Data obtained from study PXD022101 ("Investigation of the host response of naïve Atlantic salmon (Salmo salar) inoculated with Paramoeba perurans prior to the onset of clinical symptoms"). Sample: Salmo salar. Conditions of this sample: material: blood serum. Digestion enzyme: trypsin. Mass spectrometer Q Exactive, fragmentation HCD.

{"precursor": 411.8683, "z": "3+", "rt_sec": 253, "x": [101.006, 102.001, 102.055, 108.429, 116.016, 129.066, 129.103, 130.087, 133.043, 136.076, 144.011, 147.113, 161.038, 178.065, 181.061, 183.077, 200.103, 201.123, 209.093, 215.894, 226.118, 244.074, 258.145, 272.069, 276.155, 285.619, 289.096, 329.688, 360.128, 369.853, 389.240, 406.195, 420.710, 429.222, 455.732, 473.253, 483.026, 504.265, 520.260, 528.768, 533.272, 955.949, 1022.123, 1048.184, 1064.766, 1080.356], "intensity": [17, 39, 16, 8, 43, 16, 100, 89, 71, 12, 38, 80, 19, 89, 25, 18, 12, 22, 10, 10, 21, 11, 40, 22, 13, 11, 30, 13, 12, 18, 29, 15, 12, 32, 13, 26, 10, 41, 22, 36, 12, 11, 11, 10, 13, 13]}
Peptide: C(cam)QAQNKDLEK
Confidence in the match: very strong, 99%
Could also be: none close
Elemental formula: C49H84N16O19S
Theoretical neutral mass: 1232.5819 Da
Mass error: +0.9 ppm
Matched intensity: 53%
Bonds covered: 5 of 9
Protein: Leucine-rich repeat-containing protein DDB_G0290503 isoform X1 (LOC106569441, A0ABM3CUI0)
Measured neutral mass: 1232.583 Da
Assignments: {"102.055": "imm(E)", "129.103": "y1-H2O+", "130.087": "y1-NH3+", "133.043": "a1+", "147.113": "y1+", "200.103": "int QA", "258.145": "y2-H2O+", "272.069": "b2-NH3+", "276.155": "y2+", "289.096": "b2+", "389.240": "y3+", "406.195": "precursor-NH3+++", "429.222": "y7-NH3++", "473.253": "y8++", "504.265": "y4+", "528.768": "y9-NH3++"}